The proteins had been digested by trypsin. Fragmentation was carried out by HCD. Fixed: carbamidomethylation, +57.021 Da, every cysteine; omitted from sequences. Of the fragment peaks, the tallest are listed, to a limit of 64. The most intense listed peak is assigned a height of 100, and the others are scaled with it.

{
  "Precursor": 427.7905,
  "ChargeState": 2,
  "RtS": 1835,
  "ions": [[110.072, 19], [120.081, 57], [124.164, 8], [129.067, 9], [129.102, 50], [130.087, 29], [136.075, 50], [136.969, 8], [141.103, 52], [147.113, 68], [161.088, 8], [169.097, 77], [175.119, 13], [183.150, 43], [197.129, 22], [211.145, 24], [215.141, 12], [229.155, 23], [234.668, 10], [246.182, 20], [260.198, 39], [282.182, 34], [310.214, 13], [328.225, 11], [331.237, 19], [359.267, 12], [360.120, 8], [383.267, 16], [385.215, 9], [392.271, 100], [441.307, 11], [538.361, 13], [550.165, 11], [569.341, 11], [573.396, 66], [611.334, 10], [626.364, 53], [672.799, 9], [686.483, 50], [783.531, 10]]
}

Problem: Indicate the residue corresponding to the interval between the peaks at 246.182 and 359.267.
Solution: The gap amounts to 113.085; the matching residue is leucine or isoleucine (L/I) at residue mass 113.084.

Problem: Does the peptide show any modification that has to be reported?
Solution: No.

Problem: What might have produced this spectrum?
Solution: APLTILVK
P(correct): 99%

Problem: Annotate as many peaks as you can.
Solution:
y1-H2O: 129.10
y1-NH3: 130.09
a2: 141.10
y1: 147.11
b2: 169.10
internal PL-CO: 183.15
internal LT-H2O: 197.13
internal PL: 211.15
internal LT: 215.14
y2-NH3: 229.16
y2: 246.18
b3: 282.18
internal LTI-H2O: 310.21
internal LTI: 328.23
y3: 359.27
y7-H2O++: 383.27
y7++: 392.27
internal LTIL: 441.31
internal PLTIL: 538.36
y5: 573.40
y6: 686.48
y7: 783.53

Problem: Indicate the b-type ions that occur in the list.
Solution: b2 and b3.

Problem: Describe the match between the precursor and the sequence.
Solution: Theory gives m/z 427.7891; the error is then +3.2 ppm.

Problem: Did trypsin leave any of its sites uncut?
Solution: No missed cleavages.